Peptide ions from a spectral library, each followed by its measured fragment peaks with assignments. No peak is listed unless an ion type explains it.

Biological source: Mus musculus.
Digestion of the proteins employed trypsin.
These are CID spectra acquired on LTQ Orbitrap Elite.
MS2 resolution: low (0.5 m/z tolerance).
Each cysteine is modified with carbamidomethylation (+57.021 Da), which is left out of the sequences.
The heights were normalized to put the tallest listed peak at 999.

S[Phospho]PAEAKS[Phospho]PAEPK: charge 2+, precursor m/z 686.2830
243.96	43	y2
464.98	14	b4
541.20	37	y5
542.25	11	y5 M+1
554.27	231	y10^2
602.84	132	y11^2
637.35	999	prec-H3PO4^2
677.29	311	prec-H2O^2
733.24	15	b7-H3PO4
907.30	31	y8
908.41	11	y8 M+1
1030.28	21	b10-H3PO4
1031.34	14	b10-H3PO4 M+1
1110.33	20	b10-H2O
1128.25	78	b10
1129.25	29	b10 M+1
Match probability: 99%